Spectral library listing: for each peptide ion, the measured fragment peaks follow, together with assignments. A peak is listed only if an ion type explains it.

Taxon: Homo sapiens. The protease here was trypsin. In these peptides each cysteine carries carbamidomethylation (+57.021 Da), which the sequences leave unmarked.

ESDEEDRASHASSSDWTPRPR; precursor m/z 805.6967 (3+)
272.174: 7 "y2+"
397.731: 19 "y6-H2O++"
406.736: 59 "y6++"
508.302: 25 "y4-NH3+"
525.329: 42 "y4+"
551.284: 8 "y9++"
569.722: 12 "b10-H2O++"
578.732: 21 "b10++"
609.352: 20 "y5-NH3+"
614.252: 10 "b11++"
626.378: 21 "y5+"
630.316: 8 "y11++"
695.327: 18 "y18+++"
793.802: 8 "b15-NH3++"
795.426: 8 "y6-NH3+"
799.688: 43 "precursor-H2O+++"
800.025: 100 "precursor-NH3+++"
802.307: 12 "b15++"
927.479: 8 "y7+"
932.363: 8 "b8+"
1001.379: 8 "b9-H2O+"
1014.523: 12 "y8+"
1019.398: 20 "b9+"
1084.515: 9 "y9-NH3+"
1171.561: 16 "y10-NH3+"
1188.585: 15 "y10+"
1603.601: 14 "b15+"
Probability: 99%

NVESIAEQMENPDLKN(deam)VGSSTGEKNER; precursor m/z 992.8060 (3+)
326.133: 35 "b3-NH3+"
326.176: 30 "int(PDL)"
329.149: 18 "int(AEQ)"
343.167: 52 "b3+"
375.135: 17 "int(MEN)"
401.209: 18 "int(ESIA)"
412.186: 58 "b4-H2O+"
413.167: 34 "b4-NH3+"
418.205: 30 "y3+"
430.194: 41 "b4+"
503.194: 16 "int(QMEN)"
518.192: 19 "int(EQME)"
525.264: 43 "b5-H2O+"
546.306: 59 "y4+"
569.299: 20 "int(PDLKN(deam))"
582.290: 21 "y11++"
668.366: 20 "int(PDLKN(deam)V)"
703.858: 27 "y13++"
732.368: 30 "y6+"
760.400: 41 "y14++"
866.435: 17 "y16++"
866.940: 20 "y16++ iso1"
920.447: 22 "y8+"
1007.478: 17 "y9+"
1064.505: 91 "y10+"
1109.017: 35 "y20-NH3++"
1117.527: 27 "y20++"
1163.569: 95 "y11+"
1173.547: 21 "y21-NH3++"
1182.059: 17 "y21++"
1217.571: 56 "y22++"
1260.593: 17 "y12-H2O+"
1278.592: 100 "y12+"
1317.629: 17 "y24++"
1406.694: 38 "y13+"
Probability: 98%

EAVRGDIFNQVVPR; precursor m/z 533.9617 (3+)
255.147: 29 "y2-NH3+"
272.174: 30 "y2+"
329.158: 12 "int(RGD)"
354.218: 8 "y3-NH3+"
371.242: 30 "y3+"
428.225: 11 "int(VRGD)"
428.265: 4 "a4+"
438.250: 11 "b4-H2O+"
456.262: 15 "b4+"
470.307: 21 "y4+"
495.269: 6 "b5-H2O+"
513.276: 5 "b5+"
581.344: 8 "y5-NH3+"
598.375: 6 "y5+"
610.297: 42 "b6-H2O+"
611.267: 5 "b6-NH3+"
628.310: 100 "b6+"
695.383: 6 "y6-NH3+"
724.366: 6 "b7-NH3+"
741.392: 17 "b7+"
859.479: 4 "y7+"
1002.499: 9 "b9+"
Probability: 99%